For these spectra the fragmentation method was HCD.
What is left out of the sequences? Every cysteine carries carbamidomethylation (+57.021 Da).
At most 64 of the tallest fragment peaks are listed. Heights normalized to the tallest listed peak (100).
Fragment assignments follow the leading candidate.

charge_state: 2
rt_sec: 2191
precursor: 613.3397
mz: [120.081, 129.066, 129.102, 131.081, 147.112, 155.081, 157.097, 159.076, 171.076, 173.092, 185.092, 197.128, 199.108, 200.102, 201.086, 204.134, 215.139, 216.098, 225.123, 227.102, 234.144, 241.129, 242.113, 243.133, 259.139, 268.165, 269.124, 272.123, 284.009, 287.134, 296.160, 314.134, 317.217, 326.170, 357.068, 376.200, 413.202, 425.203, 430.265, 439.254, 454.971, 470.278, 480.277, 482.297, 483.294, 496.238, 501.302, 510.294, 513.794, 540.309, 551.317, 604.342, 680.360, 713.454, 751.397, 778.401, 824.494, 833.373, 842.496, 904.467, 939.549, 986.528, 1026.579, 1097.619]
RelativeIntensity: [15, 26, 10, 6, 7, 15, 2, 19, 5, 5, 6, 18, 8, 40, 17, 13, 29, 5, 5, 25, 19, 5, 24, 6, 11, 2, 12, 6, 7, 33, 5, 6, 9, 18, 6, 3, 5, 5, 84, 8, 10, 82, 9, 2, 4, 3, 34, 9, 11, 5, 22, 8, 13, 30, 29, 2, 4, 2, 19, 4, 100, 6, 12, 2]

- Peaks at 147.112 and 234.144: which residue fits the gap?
  The difference is 87.032, which corresponds to serine (S), residue mass 87.032.

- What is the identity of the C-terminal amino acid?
  Lysine (K).

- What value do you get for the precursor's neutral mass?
  Computed: 1224.665 Da. Method: (m/z − 1.00728) × 2.

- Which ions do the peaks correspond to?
  147.112 y1; 234.144 y2; 430.265 y4; 501.302 y5; 713.454 y7; 842.496 y8; 939.549 y9; 470.278 y9²⁺; 1026.579 y10; 513.794 y10²⁺; 1097.619 y11; 129.066 b2; 200.102 b3; 287.134 b4; 129.102 y1-H2O; 483.294 y5-H2O; 824.494 y8-H2O; 540.309 y11-H2O²⁺; 269.124 b4-H2O; 778.401 b9-H2O; 259.139 a4; 604.342 precursor-H2O²⁺; 131.081 internal-AS-CO; 157.097 internal-SP-CO; 159.076 internal-AS; 185.092 internal-SP; 197.128 internal-PV; 199.108 internal-PE-CO; 227.102 internal-PE; 268.165 internal-APV; 314.134 internal-SPE; 326.170 internal-PEV; 413.202 internal-SPEV; 439.254 internal-PEVL; 510.294 internal-PEVLA

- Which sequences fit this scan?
  GAASPEVLAPVSK (0.99)

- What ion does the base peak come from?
  The ion at m/z 939.549 is y9, corresponding to the last 9 residues (PEVLAPVSK), charge 1+.

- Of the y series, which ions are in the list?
  y1, y2, y4, y5, y7, y8, y9, y10 and y11.